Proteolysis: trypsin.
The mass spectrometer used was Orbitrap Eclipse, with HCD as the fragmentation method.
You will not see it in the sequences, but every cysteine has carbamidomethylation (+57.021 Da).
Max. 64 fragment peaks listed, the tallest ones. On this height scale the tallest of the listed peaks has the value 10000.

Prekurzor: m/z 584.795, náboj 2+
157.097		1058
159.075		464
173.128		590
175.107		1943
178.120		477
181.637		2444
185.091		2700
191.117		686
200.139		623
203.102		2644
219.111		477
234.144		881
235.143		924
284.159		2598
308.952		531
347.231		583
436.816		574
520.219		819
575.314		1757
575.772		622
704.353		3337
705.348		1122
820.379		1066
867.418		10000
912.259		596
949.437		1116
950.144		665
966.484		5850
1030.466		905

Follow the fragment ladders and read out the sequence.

The 2+ precursor ion, m/z 584.795, has neutral mass 1167.575 Da.

y series, C-terminal end first, starting from the mass of water plus a proton (19.018):
y2 234.144: +215.126 = maybe K + S; order not shown
y3 347.231: +113.087 = L/I
y5 575.314: +228.083 = maybe M + P, or N + N; order not shown
y6 704.353: +129.039 = E
y7 867.418: +163.065 = Y
y8 966.484: +99.066 = V
Interval from the last y ion to the full peptide (MH+): 202.10 = a mass that would fit T + T

Sequence with mass gaps: <gap 202.10>VYE<gap 228.083>L<gap 215.126>. L is written for L/I.

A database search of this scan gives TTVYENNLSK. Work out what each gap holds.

TT accounts for the 202.10 gap (calc. 202.095).
NN accounts for the 228.083 gap (calc. 228.086).
SK accounts for the 215.126 gap (calc. 215.127).
Peptide mass: 1167.577 Da (calculated).

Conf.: 0.99
Fragment assignments:
y7 867.418
y8 966.484
y6 704.353
b2-H2O 185.091
b2 203.102
b3-H2O 284.159
a2 175.107
y5 575.314
y2 234.144
y3 347.231